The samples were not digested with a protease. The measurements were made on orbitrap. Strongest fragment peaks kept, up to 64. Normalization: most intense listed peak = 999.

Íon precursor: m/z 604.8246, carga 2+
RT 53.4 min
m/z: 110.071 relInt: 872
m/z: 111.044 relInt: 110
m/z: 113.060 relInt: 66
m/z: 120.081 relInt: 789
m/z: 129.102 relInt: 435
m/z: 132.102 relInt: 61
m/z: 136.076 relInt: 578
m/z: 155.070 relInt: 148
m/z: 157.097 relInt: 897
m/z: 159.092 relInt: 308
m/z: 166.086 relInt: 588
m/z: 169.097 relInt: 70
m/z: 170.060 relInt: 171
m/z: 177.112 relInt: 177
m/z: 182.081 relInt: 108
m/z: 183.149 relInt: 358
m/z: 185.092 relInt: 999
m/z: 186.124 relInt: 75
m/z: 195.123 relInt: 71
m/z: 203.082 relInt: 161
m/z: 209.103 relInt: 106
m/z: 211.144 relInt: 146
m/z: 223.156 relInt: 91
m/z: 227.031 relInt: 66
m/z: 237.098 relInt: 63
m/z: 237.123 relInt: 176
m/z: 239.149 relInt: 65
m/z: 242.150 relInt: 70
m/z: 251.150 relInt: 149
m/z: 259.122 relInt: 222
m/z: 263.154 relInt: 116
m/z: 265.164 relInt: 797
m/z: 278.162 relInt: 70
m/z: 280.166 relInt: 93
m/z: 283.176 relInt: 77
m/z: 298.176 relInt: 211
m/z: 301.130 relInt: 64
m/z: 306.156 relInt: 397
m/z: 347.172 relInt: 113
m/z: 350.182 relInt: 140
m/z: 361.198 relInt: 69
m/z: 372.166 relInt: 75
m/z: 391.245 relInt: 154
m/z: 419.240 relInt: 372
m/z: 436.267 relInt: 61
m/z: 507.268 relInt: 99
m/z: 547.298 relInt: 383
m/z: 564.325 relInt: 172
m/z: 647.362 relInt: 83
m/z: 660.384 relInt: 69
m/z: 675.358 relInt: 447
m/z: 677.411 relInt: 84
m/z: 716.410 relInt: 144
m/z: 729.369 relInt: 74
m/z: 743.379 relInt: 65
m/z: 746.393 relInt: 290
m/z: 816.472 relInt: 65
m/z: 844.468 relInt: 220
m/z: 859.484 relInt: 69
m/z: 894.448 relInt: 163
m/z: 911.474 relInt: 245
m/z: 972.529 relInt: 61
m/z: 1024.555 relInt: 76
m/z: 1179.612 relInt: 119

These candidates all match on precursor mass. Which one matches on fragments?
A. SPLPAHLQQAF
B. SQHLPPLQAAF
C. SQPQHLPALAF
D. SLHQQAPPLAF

A - SPLPAHLQQAF. Ion matches (b and y): 10 for A, 3 for B, 3 for C and 3 for D.

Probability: 0.99
Peak annotations: 110.07 = H immonium | 120.08 = F immonium | 157.10 = a2+ | 166.09 = y1+ | 169.10 = int PA | 183.15 = int PL-CO | 185.09 = b2+ | 209.10 = int AH | 211.14 = int PL | 223.16 = int HL-CO | 237.12 = y2+ | 242.15 = int LQ | 251.15 = int HL | 280.17 = b3-H2O+ | 298.18 = b3+ | 306.16 = int PAH | 347.17 = y3-H2O+ | 419.24 = int LPAH | 507.27 = int HLQQ | 547.30 = int PAHLQ | 675.36 = int PAHLQQ | 716.41 = b7+ | 743.38 = y6+ | 816.47 = a8+ | 844.47 = b8+ | 894.45 = y8-NH3+ | 911.47 = y8+ | 972.53 = b9+ | 1024.56 = y9+